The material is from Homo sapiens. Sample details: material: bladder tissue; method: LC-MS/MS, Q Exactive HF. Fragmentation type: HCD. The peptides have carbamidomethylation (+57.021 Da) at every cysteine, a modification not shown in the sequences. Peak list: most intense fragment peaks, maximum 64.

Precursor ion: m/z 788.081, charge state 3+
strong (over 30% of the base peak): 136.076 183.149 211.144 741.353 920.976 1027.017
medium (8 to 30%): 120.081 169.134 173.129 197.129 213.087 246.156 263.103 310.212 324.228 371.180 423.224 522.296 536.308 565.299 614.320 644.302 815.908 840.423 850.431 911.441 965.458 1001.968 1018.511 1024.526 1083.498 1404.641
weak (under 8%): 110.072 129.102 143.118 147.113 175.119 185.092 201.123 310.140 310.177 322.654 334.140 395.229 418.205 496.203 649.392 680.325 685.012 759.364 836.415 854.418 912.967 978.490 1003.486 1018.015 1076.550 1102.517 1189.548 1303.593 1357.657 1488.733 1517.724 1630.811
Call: LPVPDPILLTNSHDGLDGPTYK [99%]
Cleavages seen: 16 of 21 | Taxon: Homo sapiens
Fragment ions: y1 +K (147.113), y2 +Y (310.177), y5 +GPT (565.299), y6 +D (680.325), y8 +GL (850.431), y9 +D (965.458), y10 +H (1102.517), y11 +S (1189.548), y12 +N (1303.593), y13 +T (1404.641), y14 +L (1517.724), y14++ (759.364), y15 +L (1630.811), y15++ (815.908), y17++ +PI (920.976), y18++ +D (978.490), y19+++ +P (685.012), y20++ +V (1076.550), b2 +LP (211.144), b3 +V (310.212), b5 +PD (522.296), y1-H2O (129.102), a2 (183.149), int. PV-CO (169.134), int. PD-CO (185.092), int. PV (197.129), int. PD (213.087), int. PDP (310.140), int. PIL (324.228), int. PDPI (423.224), int. PDPIL (536.308), int. PDPILL (649.392), imm(H) (110.072), imm(Y) (136.076)